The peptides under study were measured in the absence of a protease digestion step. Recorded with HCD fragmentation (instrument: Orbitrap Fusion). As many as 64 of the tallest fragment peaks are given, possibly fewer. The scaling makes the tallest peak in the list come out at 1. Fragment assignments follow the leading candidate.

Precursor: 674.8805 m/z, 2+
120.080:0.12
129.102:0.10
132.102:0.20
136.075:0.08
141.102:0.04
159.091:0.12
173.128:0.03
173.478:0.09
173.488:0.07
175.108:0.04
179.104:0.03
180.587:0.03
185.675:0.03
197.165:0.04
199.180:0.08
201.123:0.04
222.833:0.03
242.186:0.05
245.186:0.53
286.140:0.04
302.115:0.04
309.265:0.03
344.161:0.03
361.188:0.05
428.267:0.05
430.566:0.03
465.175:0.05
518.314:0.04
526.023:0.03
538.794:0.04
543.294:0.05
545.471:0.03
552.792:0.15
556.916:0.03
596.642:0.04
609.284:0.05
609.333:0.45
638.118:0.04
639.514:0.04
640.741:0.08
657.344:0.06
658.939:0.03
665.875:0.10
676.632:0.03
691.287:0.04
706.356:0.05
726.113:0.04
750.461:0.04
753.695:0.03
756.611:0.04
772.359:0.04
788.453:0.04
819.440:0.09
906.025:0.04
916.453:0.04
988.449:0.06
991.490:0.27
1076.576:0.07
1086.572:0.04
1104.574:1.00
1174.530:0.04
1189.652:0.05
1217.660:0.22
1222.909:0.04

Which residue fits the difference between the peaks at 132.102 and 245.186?
A residue mass of 113.084, that of leucine or isoleucine (L/I), matches the observed gap of 113.084.

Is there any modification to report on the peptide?
None to report.

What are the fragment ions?
132.102 y1, 136.075 imm. Y, 159.091 imm. W, 242.186 b2, 245.186 y2, 286.140 IDG internal, 302.115 WD internal, 428.267 b3, 465.175 WDY internal, 543.294 b4, 552.792 b9++, 609.333 b10++, 665.875 parent-H2O++, 706.356 b5, 788.453 y7-H2O, 819.440 b6, 916.453 b7-H2O, 991.490 b8, 1076.576 a9, 1086.572 b9-H2O, 1104.574 b9, 1217.660 b10

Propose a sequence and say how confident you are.
KLWDYIDGILI (0.99)